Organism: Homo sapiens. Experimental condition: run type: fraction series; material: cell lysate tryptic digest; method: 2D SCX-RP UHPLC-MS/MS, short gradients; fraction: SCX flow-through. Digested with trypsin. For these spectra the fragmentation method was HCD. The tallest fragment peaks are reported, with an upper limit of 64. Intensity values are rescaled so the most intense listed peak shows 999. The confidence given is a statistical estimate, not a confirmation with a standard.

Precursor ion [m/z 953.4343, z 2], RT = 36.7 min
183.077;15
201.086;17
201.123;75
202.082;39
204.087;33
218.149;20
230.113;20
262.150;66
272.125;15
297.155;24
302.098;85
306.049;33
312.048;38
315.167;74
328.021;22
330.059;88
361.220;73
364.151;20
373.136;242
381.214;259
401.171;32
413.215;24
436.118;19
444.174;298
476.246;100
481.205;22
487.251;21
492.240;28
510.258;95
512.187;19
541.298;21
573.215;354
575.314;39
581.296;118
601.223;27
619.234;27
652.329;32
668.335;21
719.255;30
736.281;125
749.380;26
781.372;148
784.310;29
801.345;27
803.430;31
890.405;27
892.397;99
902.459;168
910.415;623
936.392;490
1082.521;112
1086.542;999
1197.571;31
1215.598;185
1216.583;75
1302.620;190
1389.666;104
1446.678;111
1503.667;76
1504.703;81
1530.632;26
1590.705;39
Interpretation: TVNSGGSSEPSPTEVDVSR as its M+1 isotope
ID confidence: 90%
Chemical formula: C76H125N23O34
Monoisotopic mass: 1903.8759 Da
Share of listed intensity explained: 37%
Neutral mass: 1904.854 Da (M+1 peak)
Order not shown by the fragments: T1-V2, S4-G5, P10-S11, P12-E14, S18-R19
Explained peaks: 262.15 y2; 361.22 y3; 476.25 y4; 575.31 y5; 902.46 y8; 1086.54 y10; 1215.60 y11; 1302.62 y12; 1389.67 y13; 1446.68 y14; 1590.71 y16; 201.12 b2; 315.17 b3; 1197.57 y11-H2O; 297.16 b3-H2O; 801.35 b9-H2O; 202.08 internal SGG